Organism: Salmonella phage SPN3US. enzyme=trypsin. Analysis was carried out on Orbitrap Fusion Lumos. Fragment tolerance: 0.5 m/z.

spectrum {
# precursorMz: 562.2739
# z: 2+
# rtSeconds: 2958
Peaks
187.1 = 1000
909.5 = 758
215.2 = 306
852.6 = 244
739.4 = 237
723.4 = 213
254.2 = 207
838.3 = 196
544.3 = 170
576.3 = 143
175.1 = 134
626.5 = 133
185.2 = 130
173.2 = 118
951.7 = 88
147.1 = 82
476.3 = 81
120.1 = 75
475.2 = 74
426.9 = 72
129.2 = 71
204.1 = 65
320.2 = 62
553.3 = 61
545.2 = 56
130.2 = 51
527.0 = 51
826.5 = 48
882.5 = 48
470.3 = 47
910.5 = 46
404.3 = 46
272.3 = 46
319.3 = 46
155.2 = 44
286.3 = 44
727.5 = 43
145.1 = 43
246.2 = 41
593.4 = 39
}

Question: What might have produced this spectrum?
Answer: TIADFTANDR [confident, 99%]

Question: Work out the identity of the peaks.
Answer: a2 at 187.1 | y8 at 909.5 | b2 at 215.2 | y6 at 723.4 | y7 at 838.3 | y5 at 576.3 | y1 at 175.1 | immonium F at 120.1 | y4 at 475.2 | prec-H2O^2 at 553.3 | y8 M+1 at 910.5 | y3 at 404.3 | y2-H2O at 272.3 | b3 at 286.3

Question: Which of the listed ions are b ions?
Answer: b2 and b3.